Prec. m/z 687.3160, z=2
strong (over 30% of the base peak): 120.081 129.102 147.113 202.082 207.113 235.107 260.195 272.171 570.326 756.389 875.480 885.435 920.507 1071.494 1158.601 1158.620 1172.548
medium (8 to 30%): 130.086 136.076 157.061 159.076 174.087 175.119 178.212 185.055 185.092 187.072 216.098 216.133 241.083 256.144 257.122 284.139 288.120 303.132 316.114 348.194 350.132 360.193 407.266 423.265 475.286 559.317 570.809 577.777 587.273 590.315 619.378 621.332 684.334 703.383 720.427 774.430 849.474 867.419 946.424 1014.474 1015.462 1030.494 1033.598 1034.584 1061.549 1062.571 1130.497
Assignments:
147.113,y1+ +K
260.195,y2+ +L
407.266,y3+ +F
570.326,y4+ +Y
756.389,y6+ +GE
885.435,y7+ +E
1014.474,y8+ +E
1071.494,y9+ +G
1172.548,y10+ +T
202.082,b2+ +SN
303.132,b3+ +T
129.102,y1-H2O+
130.086,y1-NH3+
867.419,y7-H2O+
577.777,y10-H2O++
185.055,b2-NH3+
174.087,a2+
288.120,int TGE
316.114,int GEE
350.132,int GEY
120.081,imm F
136.076,imm Y
Potential peptides: {"SNTGEEGEYFLK": "confident"}
Modifications: none
Mass error: +2.0 ppm
Bond coverage: 9 of 11
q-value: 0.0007
Neutral mass: 1372.617 Da
Order not shown by the fragments: S1-N2, G7-E8

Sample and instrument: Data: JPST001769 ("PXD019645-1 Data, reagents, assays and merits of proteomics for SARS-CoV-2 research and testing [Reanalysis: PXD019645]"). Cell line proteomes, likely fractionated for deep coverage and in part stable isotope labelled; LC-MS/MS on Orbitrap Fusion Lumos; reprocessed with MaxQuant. The protease here was trypsin. The experiment used Orbitrap Fusion Lumos as its mass spectrometer.